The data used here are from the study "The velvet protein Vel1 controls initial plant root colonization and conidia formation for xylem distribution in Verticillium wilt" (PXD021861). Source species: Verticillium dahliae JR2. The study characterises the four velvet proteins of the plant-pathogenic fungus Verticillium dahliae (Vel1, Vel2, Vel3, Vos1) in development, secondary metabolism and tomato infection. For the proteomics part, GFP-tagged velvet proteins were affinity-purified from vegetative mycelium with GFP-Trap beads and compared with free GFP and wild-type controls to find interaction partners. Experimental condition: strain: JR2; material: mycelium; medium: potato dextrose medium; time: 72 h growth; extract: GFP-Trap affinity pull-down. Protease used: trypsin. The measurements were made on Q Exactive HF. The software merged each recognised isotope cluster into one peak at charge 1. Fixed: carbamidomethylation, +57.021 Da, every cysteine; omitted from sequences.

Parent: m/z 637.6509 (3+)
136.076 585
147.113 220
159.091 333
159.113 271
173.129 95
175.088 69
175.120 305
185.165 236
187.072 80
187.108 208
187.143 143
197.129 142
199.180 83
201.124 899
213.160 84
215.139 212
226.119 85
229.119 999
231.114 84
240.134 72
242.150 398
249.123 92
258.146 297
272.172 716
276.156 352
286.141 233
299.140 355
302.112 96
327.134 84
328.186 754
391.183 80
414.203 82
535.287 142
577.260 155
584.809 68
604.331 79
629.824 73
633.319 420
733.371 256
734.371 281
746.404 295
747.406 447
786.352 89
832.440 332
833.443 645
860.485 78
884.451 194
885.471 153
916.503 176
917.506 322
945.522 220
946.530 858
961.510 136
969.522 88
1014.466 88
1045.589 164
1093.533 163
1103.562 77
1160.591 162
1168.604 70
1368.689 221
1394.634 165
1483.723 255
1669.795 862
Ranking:
1. LQWDAEGARPPIWDEK 99%
Modifications: none
Theoretical neutral mass: 1909.9323 Da
Explained intensity: 21%
Cleavages seen: 9 of 15
Order not fixed by the main ion series: L1-Q2, A5-E6, G7-R9, P10-I12
Annotation:
147.113 y1
159.091 immonium W
242.150 b2
258.146 y2-H2O
276.156 y2
391.183 y3
577.260 y4
584.809 y10^2
884.451 y7
1168.604 y10
1368.689 y12
1483.723 y13
1669.795 y14